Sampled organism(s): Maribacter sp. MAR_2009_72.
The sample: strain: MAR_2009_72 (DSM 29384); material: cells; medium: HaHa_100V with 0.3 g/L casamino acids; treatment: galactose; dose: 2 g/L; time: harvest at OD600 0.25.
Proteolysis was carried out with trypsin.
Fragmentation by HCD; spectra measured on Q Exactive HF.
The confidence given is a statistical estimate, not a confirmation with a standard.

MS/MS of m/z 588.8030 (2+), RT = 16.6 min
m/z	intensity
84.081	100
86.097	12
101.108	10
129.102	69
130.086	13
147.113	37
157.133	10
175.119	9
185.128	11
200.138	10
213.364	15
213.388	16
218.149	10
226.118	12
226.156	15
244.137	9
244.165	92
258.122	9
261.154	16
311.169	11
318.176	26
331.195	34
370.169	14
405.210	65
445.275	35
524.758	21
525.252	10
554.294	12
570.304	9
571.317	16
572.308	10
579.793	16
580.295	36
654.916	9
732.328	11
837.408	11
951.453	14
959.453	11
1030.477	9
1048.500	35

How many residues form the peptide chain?
The peptide is 11 residues long.

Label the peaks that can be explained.
84.081 [imm K-17], 129.102 [y1-18], 147.113 [y1], 580.295 [prec-17(2+)], 1048.500 [y10], 445.275 [y5], 524.758 [y10(2+)], 579.793 [prec-18(2+)], 226.156 [b2], 951.453 [y9], 130.086 [y1-17], 86.097 [imm L/I], 837.408 [y8], 732.328 [b6], 959.453 [b9], 218.149 [y2], 200.138 [y2-18], 101.108 [a1], 1030.477 [b10]

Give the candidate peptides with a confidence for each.
* KPNNYDLGGAK [confident, 99%]

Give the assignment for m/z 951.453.
m/z 951.453 = y9; the last 9 residues (NNYDLGGAK), charge 1+.

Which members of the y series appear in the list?
y1, y2, y5, y8, y9 and y10.